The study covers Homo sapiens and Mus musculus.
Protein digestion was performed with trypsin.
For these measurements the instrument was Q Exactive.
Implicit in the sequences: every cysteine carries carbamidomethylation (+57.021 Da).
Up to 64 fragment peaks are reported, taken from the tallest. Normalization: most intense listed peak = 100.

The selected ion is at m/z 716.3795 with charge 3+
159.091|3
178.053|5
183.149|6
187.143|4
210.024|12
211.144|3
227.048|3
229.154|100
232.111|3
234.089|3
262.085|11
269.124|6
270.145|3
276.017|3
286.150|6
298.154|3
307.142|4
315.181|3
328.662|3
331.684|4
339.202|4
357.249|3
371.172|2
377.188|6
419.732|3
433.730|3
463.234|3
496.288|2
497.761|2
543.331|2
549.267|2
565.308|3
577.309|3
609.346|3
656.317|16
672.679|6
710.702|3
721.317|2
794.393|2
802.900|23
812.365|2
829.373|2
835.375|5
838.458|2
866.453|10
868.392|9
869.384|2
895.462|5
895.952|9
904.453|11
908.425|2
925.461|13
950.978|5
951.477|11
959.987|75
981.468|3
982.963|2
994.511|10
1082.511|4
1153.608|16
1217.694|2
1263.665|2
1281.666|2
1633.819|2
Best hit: ERPLCPLQPQNRDWKPL
Est. probability: 99%
Next best: n/a
Modifications: only the fixed ones
Monoisotopic mass: 2146.1106 Da
Bond coverage: 9 of 16
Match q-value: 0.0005
Measured neutral mass: 2146.117 Da
Residues whose order the peaks leave open: E1-R2, P3-L4, P9-D13, P16-L17
Peak identities: imm. W at 159.091 | y2-H2O at 211.144 | y2 at 229.154 | b2-NH3 at 269.124 | b2 at 286.150 | internal WK at 315.181 | b5²⁺ at 328.662 | internal PLQ at 339.202 | y3 at 357.249 | internal PLC at 371.172 | b6²⁺ at 377.188 | b7²⁺ at 433.730 | b4 at 496.288 | b8²⁺ at 497.761 | y4 at 543.331 | y9²⁺ at 577.309 | b5 at 656.317 | precursor-NH3³⁺ at 710.702 | b13-NH3²⁺ at 794.393 | b13²⁺ at 802.900 | a7 at 838.458 | b7 at 866.453 | b15-H2O²⁺ at 950.978 | b15-NH3²⁺ at 951.477 | b15²⁺ at 959.987 | b8 at 994.511 | y9 at 1153.608 | y10-H2O at 1263.665 | y10 at 1281.666 | y13-H2O at 1633.819